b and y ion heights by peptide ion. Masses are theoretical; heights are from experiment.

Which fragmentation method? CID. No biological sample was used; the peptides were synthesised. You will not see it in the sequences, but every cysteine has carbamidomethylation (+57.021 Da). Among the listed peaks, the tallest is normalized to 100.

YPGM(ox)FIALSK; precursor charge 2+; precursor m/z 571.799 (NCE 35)
[234.145,7.0%] "y2"
[261.123,4.7%] "b2"
[266.179,0.1%] "y5^2+"
[318.145,1.0%] "b3"
[347.229,4.1%] "y3"
[413.231,1.5%] "y7^2+"
[418.266,6.9%] "y4"
[441.741,2.6%] "y8^2+"
[465.180,3.9%] "b4"
[490.268,100.0%] "y9^2+"
[531.350,6.5%] "y5"
[612.249,1.2%] "b5"
[678.419,13.5%] "y6"
[725.333,3.8%] "b6"
[796.370,3.8%] "b7"
[825.454,3.2%] "y7"
[882.475,28.5%] "y8"
[909.454,7.6%] "b8"
[979.528,7.4%] "y9"
[996.486,2.5%] "b9"

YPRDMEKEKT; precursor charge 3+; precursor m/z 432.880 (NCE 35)
[124.584,0.1%] "y2^2+"
[189.105,0.1%] "y3^2+"
[248.160,5.2%] "y2"
[261.123,3.6%] "b2"
[332.150,1.3%] "b5^2+"
[377.203,6.1%] "y3"
[396.671,5.0%] "b6^2+"
[417.224,1.4%] "b3"
[505.298,21.0%] "y4"
[532.251,81.9%] "b4"
[567.285,92.5%] "y9^2+"
[589.287,100.0%] "b9^2+"
[634.341,9.0%] "y5"
[663.292,6.1%] "b5"
[765.381,1.8%] "y6"
[792.334,14.4%] "b6"
[880.408,0.6%] "y7"
[920.429,9.3%] "b7"
[1049.472,9.4%] "b8"

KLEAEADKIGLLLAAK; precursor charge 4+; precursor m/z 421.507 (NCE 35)
[145.097,0.6%] "y3^2+"
[147.113,3.9%] "y1"
[186.118,0.4%] "b3^2+"
[201.639,13.5%] "y4^2+"
[218.150,4.1%] "y2"
[221.637,0.3%] "b4^2+"
[242.186,1.7%] "b2"
[258.181,8.7%] "y5^2+"
[286.158,6.1%] "b5^2+"
[289.187,34.9%] "y3"
[321.676,2.9%] "b6^2+"
[333.522,2.5%] "b9^3+"
[343.234,0.9%] "y7^2+"
[352.529,0.4%] "b10^3+"
[371.229,9.7%] "b3"
[371.573,9.7%] "y11^3+"
[379.190,1.7%] "b7^2+"
[390.224,5.8%] "b11^3+"
[399.776,16.1%] "y8^2+"
[402.271,42.9%] "y4"
[414.587,0.1%] "y12^3+"
[427.919,5.5%] "b12^3+"
[438.266,1.4%] "y13^3+"
[442.266,10.0%] "b4"
[443.237,4.7%] "b8^2+"
[463.823,1.1%] "y9^2+"
[481.280,0.2%] "y14^3+"
[489.292,4.7%] "b14^3+"
[499.779,0.7%] "b9^2+"
[512.971,1.3%] "b15^3+"
[515.355,13.0%] "y5"
[518.975,3.5%] "y15^3+"
[521.337,8.6%] "y10^2+"
[556.856,44.8%] "y11^2+"
[571.309,8.6%] "b5"
[584.832,100.0%] "b11^2+"
[621.377,1.8%] "y12^2+"
[628.439,1.1%] "y6"
[641.374,85.4%] "b12^2+"
[642.346,22.9%] "b6"
[656.895,0.6%] "y13^2+"
[685.461,0.3%] "y7"
[697.916,3.7%] "b13^2+"
[757.373,1.5%] "b7"
[798.545,0.4%] "y8"
[926.640,0.1%] "y9"
[998.552,0.1%] "b9"

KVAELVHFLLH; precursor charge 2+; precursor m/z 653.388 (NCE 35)
[228.171,3.4%] "b2"
[269.161,15.9%] "y2"
[271.171,1.3%] "b5^2+"
[299.208,3.0%] "b3"
[382.245,8.9%] "y3"
[383.224,4.4%] "y6^2+"
[389.235,3.2%] "b7^2+"
[428.250,4.8%] "b4"
[462.769,5.8%] "b8^2+"
[504.287,5.3%] "y8^2+"
[519.311,15.7%] "b9^2+"
[529.313,23.6%] "y4"
[539.806,25.0%] "y9^2+"
[541.334,12.8%] "b5"
[575.853,11.4%] "b10^2+"
[589.340,32.2%] "y10^2+"
[640.403,25.4%] "b6"
[666.372,31.8%] "y5"
[765.441,29.4%] "y6"
[777.462,21.4%] "b7"
[878.525,21.2%] "y7"
[924.530,17.6%] "b8"
[1007.567,9.3%] "y8"
[1037.614,33.2%] "b9"
[1078.604,36.2%] "y9"
[1150.698,100.0%] "b10"
[1177.673,9.7%] "y10"

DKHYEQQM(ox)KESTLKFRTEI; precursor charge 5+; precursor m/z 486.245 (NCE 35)
[191.098,5.3%] "b3^2+"
[225.103,0.6%] "b5^3+"
[244.129,8.0%] "b2"
[261.145,2.0%] "y2"
[265.157,3.9%] "y6^3+"
[272.629,1.9%] "b4^2+"
[310.475,2.4%] "b7^3+"
[333.184,7.1%] "y5^2+"
[336.534,1.9%] "y8^3+"
[337.151,17.3%] "b5^2+"
[359.487,6.0%] "b8^3+"
[362.192,2.7%] "y3"
[365.545,3.4%] "y9^3+"
[381.188,19.2%] "b3"
[397.232,14.5%] "y6^2+"
[401.180,5.8%] "b6^2+"
[402.185,5.6%] "b9^3+"
[445.200,16.1%] "b10^3+"
[451.258,48.8%] "y11^3+"
[453.774,100.0%] "y7^2+"
[465.209,10.0%] "b7^2+"
[500.269,9.4%] "y12^3+"
[504.298,5.6%] "y8^2+"
[518.293,17.9%] "y4"
[544.251,10.2%] "b4"
[545.587,10.3%] "b13^3+"
[547.814,26.1%] "y9^2+"
[585.642,9.9%] "y14^3+"
[588.286,11.1%] "b14^3+"
[602.774,12.2%] "b9^2+"
[612.335,32.9%] "y10^2+"
[628.656,13.2%] "y15^3+"
[637.309,2.7%] "b15^3+"
[665.362,71.3%] "y5"
[667.296,11.5%] "b10^2+"
[673.294,2.9%] "b5"
[676.383,7.0%] "y11^2+"
[689.342,1.1%] "b16^3+"
[710.812,2.2%] "b11^2+"
[723.025,2.1%] "b17^3+"
[728.697,4.2%] "y17^3+"
[749.900,1.1%] "y12^2+"
[761.336,11.6%] "b12^2+"
[771.395,1.8%] "y18^3+"
[793.457,8.4%] "y6"
[801.353,1.8%] "b6"
[817.878,4.3%] "b13^2+"
[877.959,0.1%] "y14^2+"
[906.541,0.7%] "y7"
[929.411,1.3%] "b7"
[942.480,0.6%] "y15^2+"
[955.459,0.6%] "b15^2+"
[1076.447,0.5%] "b8"
[1204.542,0.2%] "b9"
[1223.663,0.3%] "y10"

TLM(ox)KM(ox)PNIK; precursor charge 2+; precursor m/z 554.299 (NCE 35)
[215.139,8.9%] "b2"
[236.150,0.2%] "y4^2+"
[260.197,4.5%] "y2"
[319.156,0.3%] "b5^2+"
[362.174,6.1%] "b3"
[367.682,0.7%] "b6^2+"
[373.715,1.8%] "y6^2+"
[374.240,3.5%] "y3"
[424.704,3.4%] "b7^2+"
[447.233,100.0%] "y7^2+"
[471.293,55.7%] "y4"
[481.246,9.7%] "b8^2+"
[490.269,49.1%] "b4"
[503.775,13.2%] "y8^2+"
[618.328,38.6%] "y5"
[637.305,23.4%] "b5"
[734.358,2.0%] "b6"
[746.423,34.7%] "y6"
[848.400,3.8%] "b7"
[893.458,27.1%] "y7"
[961.485,17.4%] "b8"
[1006.542,0.4%] "y8"

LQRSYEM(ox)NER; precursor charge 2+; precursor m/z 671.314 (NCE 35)
[242.150,10.7%] "b2"
[304.162,6.3%] "y2"
[389.198,0.8%] "b6^2+"
[398.251,24.4%] "b3"
[418.204,6.8%] "y3"
[462.716,1.2%] "b7^2+"
[485.283,9.8%] "b4"
[519.737,2.2%] "b8^2+"
[550.743,12.5%] "y8^2+"
[565.240,55.5%] "y4"
[584.259,1.7%] "b9^2+"
[614.772,8.3%] "y9^2+"
[648.346,25.1%] "b5"
[694.282,6.4%] "y5"
[777.389,100.0%] "b6"
[857.346,10.8%] "y6"
[924.424,11.4%] "b7"
[944.378,38.8%] "y7"
[1038.467,8.4%] "b8"
[1100.479,0.3%] "y8"
[1167.510,50.5%] "b9"

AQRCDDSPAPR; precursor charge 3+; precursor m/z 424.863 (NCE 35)
[175.119,10.7%] "y1"
[200.103,10.1%] "b2"
[220.634,45.6%] "y4^2+"
[258.621,5.9%] "b4^2+"
[264.150,15.7%] "y5^2+"
[272.172,27.8%] "y2"
[316.134,11.2%] "b5^2+"
[321.664,4.1%] "y6^2+"
[343.209,16.6%] "y3"
[356.204,6.9%] "b3"
[373.648,24.2%] "b6^2+"
[379.177,7.9%] "y7^2+"
[417.164,69.9%] "b7^2+"
[440.262,100.0%] "y4"
[459.193,5.1%] "y8^2+"
[465.690,3.7%] "b8^2+"
[501.209,6.4%] "b9^2+"
[516.235,2.8%] "b4"
[527.294,19.4%] "y5"
[537.243,26.9%] "y9^2+"
[549.735,3.6%] "b10^2+"
[601.273,2.1%] "y10^2+"
[631.262,6.5%] "b5"
[642.321,3.0%] "y6"
[746.289,10.7%] "b6"
[757.348,1.4%] "y7"
[833.321,19.1%] "b7"

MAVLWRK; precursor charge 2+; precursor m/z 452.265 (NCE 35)
[147.113,3.0%] "y1"
[203.085,51.0%] "b2"
[301.692,56.4%] "y4^2+"
[302.153,56.4%] "b3"
[303.214,14.2%] "y2"
[351.227,91.3%] "y5^2+"
[379.213,4.3%] "b6^2+"
[386.745,51.4%] "y6^2+"
[415.237,8.0%] "b4"
[489.293,77.4%] "y3"
[601.317,2.5%] "b5"
[602.377,100.0%] "y4"
[701.446,73.4%] "y5"
[757.418,16.6%] "b6"
[772.483,23.3%] "y6"

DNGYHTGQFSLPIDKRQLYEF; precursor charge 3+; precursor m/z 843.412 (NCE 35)
[230.077,0.1%] "b2"
[287.099,4.2%] "b3"
[294.114,0.7%] "b5^2+"
[295.129,1.0%] "y2"
[373.149,0.4%] "b7^2+"
[428.222,0.6%] "y6^2+"
[437.178,0.7%] "b8^2+"
[450.162,1.5%] "b4"
[458.192,2.9%] "y3"
[510.712,1.0%] "b9^2+"
[549.783,4.5%] "y8^2+"
[554.228,4.4%] "b10^2+"
[571.276,2.6%] "y4"
[587.221,11.7%] "b5"
[606.325,1.6%] "y9^2+"
[610.770,2.0%] "b11^2+"
[654.851,30.8%] "y10^2+"
[659.297,1.4%] "b12^2+"
[688.269,29.5%] "b6"
[699.335,1.6%] "y5"
[711.393,9.2%] "y11^2+"
[715.839,0.7%] "b13^2+"
[745.290,6.2%] "b7"
[754.909,5.6%] "y12^2+"
[773.352,2.6%] "b14^2+"
[828.443,5.7%] "y13^2+"
[837.400,0.1%] "b15^2+"
[855.436,10.5%] "y6"
[873.349,7.2%] "b8"
[892.473,4.3%] "y14^2+"
[915.450,3.6%] "b16^2+"
[920.983,52.8%] "y15^2+"
[971.507,76.0%] "y16^2+"
[979.479,4.3%] "b17^2+"
[983.531,19.8%] "y7"
[1020.417,6.5%] "b9"
[1036.021,16.9%] "b18^2+"
[1040.036,100.0%] "y17^2+"
[1098.558,11.6%] "y8"
[1107.449,10.2%] "b10"
[1117.553,13.3%] "b19^2+"
[1121.568,8.9%] "y18^2+"
[1150.079,14.0%] "y19^2+"
[1182.074,1.9%] "b20^2+"
[1211.642,4.7%] "y9"
[1220.533,19.5%] "b11"
[1308.695,37.4%] "y10"
[1317.586,0.6%] "b12"
[1421.779,1.4%] "y11"
[1430.670,2.3%] "b13"
[1508.811,1.1%] "y12"
[1545.697,11.5%] "b14"
[1655.879,0.3%] "y13"
[1673.792,0.1%] "b15"
[1783.938,0.1%] "y14"
[1829.893,0.1%] "b16"
[1840.959,0.1%] "y15"
[1942.007,0.1%] "y16"

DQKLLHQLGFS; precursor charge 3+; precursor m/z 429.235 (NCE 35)
[243.140,1.6%] "b4^2+"
[244.093,5.5%] "b2"
[253.118,3.6%] "y2"
[310.140,1.4%] "y3"
[368.211,5.2%] "b6^2+"
[372.188,3.2%] "b3"
[401.216,30.8%] "y7^2+"
[423.224,10.2%] "y4"
[432.240,0.8%] "b7^2+"
[457.758,0.6%] "y8^2+"
[485.272,0.9%] "b4"
[488.782,7.4%] "b8^2+"
[517.293,16.0%] "b9^2+"
[521.806,2.3%] "y9^2+"
[551.282,0.9%] "y5"
[585.835,0.8%] "y10^2+"
[590.827,100.0%] "b10^2+"
[598.356,1.3%] "b5"
[688.341,1.3%] "y6"
[735.415,0.8%] "b6"
[801.425,0.3%] "y7"
[863.473,0.1%] "b7"
[976.557,0.1%] "b8"
[1033.579,0.1%] "b9"

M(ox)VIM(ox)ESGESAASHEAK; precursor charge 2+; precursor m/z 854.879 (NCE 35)
[247.111,6.1%] "b2"
[347.193,9.0%] "y3"
[360.195,19.0%] "b3"
[465.220,0.9%] "y9^2+"
[484.251,28.7%] "y4"
[493.731,10.5%] "y10^2+"
[507.231,11.7%] "b4"
[537.247,3.2%] "y11^2+"
[571.283,45.5%] "y5"
[601.768,4.1%] "y12^2+"
[636.273,10.8%] "b5"
[642.321,36.8%] "y6"
[675.286,21.1%] "y13^2+"
[713.358,37.5%] "y7"
[723.305,13.2%] "b6"
[731.828,47.6%] "y14^2+"
[746.308,17.6%] "b14^2+"
[780.327,10.1%] "b7"
[781.827,37.2%] "b15^2+"
[800.390,100.0%] "y8"
[909.369,10.5%] "b8"
[929.432,18.8%] "y9"
[986.454,78.8%] "y10"
[996.401,9.9%] "b9"
[1067.438,5.7%] "b10"
[1073.486,79.9%] "y11"
[1138.475,7.6%] "b11"
[1202.528,33.9%] "y12"
[1349.564,67.8%] "y13"
[1362.566,9.7%] "b13"
[1462.648,20.9%] "y14"
[1491.609,11.5%] "b14"
[1561.716,0.7%] "y15"
[1562.646,13.1%] "b15"

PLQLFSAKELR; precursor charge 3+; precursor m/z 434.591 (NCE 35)
[175.119,1.5%] "y1"
[209.126,0.2%] "y3^2+"
[211.144,11.3%] "b2"
[273.174,1.4%] "y4^2+"
[288.203,17.9%] "y2"
[308.692,2.0%] "y5^2+"
[339.203,7.5%] "b3"
[352.208,4.1%] "y6^2+"
[417.246,9.9%] "y3"
[425.743,9.1%] "y7^2+"
[443.263,0.2%] "b8^2+"
[452.287,3.5%] "b4"
[482.285,23.7%] "y8^2+"
[507.785,7.0%] "b9^2+"
[545.341,7.2%] "y4"
[546.314,100.0%] "y9^2+"
[599.355,2.6%] "b5"
[602.856,62.8%] "y10^2+"
[616.378,2.5%] "y5"
[686.387,1.6%] "b6"
[703.410,4.5%] "y6"
[757.424,1.2%] "b7"
[850.478,3.6%] "y7"
[885.519,0.2%] "b8"
[963.562,1.1%] "y8"
[1014.562,0.1%] "b9"